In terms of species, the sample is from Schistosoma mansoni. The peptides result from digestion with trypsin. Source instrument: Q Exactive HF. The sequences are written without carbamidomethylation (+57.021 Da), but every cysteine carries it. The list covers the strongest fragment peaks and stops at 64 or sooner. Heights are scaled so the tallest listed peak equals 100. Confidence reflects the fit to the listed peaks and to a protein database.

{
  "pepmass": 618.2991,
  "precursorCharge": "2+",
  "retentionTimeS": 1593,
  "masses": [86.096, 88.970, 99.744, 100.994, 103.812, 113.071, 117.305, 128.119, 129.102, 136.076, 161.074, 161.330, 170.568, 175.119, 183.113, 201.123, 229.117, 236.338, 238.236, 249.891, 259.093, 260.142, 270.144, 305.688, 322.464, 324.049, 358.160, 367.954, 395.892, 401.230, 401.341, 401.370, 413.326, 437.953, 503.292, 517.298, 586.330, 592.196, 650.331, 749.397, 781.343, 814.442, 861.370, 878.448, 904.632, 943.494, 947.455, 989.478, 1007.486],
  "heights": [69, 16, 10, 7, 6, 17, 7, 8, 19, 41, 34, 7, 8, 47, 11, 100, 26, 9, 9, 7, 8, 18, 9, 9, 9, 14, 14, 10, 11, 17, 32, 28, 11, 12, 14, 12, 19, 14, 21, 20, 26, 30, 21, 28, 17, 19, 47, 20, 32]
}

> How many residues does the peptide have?
It contains 10 residues.

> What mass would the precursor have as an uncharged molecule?
With 1.00728 as the proton mass, (m/z − 1.00728) × 2 = 1234.584 Da.

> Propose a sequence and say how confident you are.
1) DLEEVM(+15.99)EAKR	0.99

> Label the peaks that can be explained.
86.096: immonium L/I, 175.119: y_1, 201.123: a_2, 229.117: b_2, 358.160: b_3, 503.292: y_4, 586.330: y_5-CH4SO, 650.331: y_5, 749.397: y_6, 814.442: y_7-CH4SO, 878.448: y_7, 989.478: y_8-H2O, 1007.486: y_8